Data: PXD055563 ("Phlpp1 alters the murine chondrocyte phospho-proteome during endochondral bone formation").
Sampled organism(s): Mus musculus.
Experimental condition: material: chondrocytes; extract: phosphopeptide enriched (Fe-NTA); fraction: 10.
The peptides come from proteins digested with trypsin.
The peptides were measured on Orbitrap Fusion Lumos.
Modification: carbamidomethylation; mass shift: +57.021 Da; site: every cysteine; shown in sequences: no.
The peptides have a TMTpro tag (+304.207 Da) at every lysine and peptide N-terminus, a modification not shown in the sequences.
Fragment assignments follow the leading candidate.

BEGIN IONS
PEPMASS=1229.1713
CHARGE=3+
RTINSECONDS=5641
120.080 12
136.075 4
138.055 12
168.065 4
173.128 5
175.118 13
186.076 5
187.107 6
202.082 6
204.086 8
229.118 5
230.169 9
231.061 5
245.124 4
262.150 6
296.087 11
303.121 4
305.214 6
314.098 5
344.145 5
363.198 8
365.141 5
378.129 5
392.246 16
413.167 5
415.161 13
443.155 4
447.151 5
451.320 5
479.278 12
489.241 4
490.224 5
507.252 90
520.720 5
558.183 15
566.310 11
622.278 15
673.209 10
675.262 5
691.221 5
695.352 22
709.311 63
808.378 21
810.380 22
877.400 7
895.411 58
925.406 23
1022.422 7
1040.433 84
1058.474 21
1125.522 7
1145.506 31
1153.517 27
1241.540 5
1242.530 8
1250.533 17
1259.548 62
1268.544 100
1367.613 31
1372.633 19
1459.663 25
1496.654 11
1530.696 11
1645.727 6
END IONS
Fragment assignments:
175.118  y1 +R
262.150  y2 +S
363.198  y3 +T
507.252  y5 +GS
622.278  y6 +D
709.311  y7 +S
808.378  y8 +V
895.411  y9 +S
1058.474  y10 +Y
1145.506  y11 +S
1259.548  y12 +N
1372.633  y13 +I
1459.663  y14 +S
1530.696  y15 +A
1645.727  y16 +D
392.246  b1 +S
479.278  b2 +S
566.310  b3 +S
695.352  b4 +E
810.380  b5 +D
925.406  b6 +D
1040.433  b7 +D
1153.517  b8 +L
1268.544  b9 +D
1367.613  b10 +V
1496.654  b11 +E
245.124  y2-17
489.241  y5-18
490.224  y5-17
877.400  y9-18
1241.540  y12-18
1242.530  y12-17
1022.422  b7-18
1250.533  b9-18
1125.522  a8
187.107  internal-SV
202.082  internal-NS
229.118  internal-DL
231.061  internal-DD
344.145  internal-DDL
378.129  internal-DFD
120.080  imm F
136.075  imm Y
305.214  tag ion
Top candidate: SSSEDDDLDVES[Phospho]DFDDASINSYSVSDGSTSR (secure)
PTMs: phosphorylation on S12
Elemental formula: C139[13C]7H223N36[15N]2O71P
Monoisotopic mass: 3684.4920 Da
Precursor mass error: +0.0 ppm
Explained intensity: 87%
Cleavages seen: 26 of 30
Protein match: Chromodomain-helicase-DNA-binding protein 4 (Chd4, Q6PDQ2)
Protein positions: 301-331
Organism: Mus musculus
Residues the ladder does not order: S12-D15, G27-S28